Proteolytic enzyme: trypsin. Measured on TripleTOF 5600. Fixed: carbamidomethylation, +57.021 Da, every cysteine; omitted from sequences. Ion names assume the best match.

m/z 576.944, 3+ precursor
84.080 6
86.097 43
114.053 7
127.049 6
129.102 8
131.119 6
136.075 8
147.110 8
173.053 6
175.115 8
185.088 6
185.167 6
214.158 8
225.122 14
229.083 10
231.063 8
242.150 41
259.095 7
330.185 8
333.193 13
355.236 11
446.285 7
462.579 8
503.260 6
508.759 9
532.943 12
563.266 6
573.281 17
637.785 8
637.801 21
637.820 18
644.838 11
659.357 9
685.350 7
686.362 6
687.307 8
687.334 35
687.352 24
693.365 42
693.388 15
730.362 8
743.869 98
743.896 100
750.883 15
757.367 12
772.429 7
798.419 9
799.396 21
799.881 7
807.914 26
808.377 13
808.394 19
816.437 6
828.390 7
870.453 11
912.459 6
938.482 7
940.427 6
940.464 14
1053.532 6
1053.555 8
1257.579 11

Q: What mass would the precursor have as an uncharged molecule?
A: The neutral mass is 1727.810 Da, from (m/z − 1.00728) × 3.

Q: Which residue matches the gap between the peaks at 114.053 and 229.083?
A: Gap of 115.030 observed, consistent with residue mass 115.027 for aspartate (D).

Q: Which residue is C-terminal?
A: It is lysine (K).

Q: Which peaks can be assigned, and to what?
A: 86.097 immonium L/I, 693.365 y12 2+, 799.396 y14-H2O 2+, 808.394 y14 2+, 750.883 y13 2+, 333.193 y2, 644.838 y11 2+, 229.083 b2, 129.102 y1-H2O, 462.579 y12 3+, 147.110 y1, 114.053 b1, 799.881 y14-NH3 2+, 446.285 y3, 84.080 immonium K-NH3

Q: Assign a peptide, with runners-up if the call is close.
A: (+42.01)-ADDPSAADRNVEIWK
How sure: very strong, 99%